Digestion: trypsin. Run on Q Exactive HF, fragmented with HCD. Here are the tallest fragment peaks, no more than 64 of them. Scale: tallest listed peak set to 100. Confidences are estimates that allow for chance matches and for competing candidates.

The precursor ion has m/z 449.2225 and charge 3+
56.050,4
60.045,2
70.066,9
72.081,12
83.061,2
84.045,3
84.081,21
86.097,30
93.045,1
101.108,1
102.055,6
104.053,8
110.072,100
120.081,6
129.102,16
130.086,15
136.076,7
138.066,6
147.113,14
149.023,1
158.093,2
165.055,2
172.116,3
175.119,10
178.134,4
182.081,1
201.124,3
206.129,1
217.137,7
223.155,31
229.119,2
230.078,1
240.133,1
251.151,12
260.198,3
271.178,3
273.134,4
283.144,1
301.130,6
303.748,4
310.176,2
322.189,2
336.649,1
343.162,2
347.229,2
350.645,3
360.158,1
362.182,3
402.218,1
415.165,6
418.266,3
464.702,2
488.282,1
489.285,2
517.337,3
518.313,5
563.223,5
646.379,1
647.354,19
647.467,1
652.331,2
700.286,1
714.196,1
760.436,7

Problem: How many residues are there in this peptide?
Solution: 11 residues.

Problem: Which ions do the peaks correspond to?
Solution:
60.045: Imm-S
72.081: Imm-V
84.045: Imm-E-H2O
84.081: Imm-K-NH3
86.097: Imm-L/I
101.108: Imm-K
102.055: Imm-E
110.072: Imm-H
120.081: Imm-F
129.102: y1-H2O
130.086: y1-NH3
136.076: Imm-Y
147.113: y1
201.124: y4-NH3²⁺
229.119: int EV
260.198: y2
273.134: a2
301.130: b2
347.229: y3
350.645: b5²⁺
415.165: b6²⁺
418.266: y4
464.702: b7²⁺
517.337: y5
563.223: b4
646.379: y6
700.286: b5

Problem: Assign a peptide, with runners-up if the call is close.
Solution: HYFDHEVASLK
Certainty: almost certain, 99%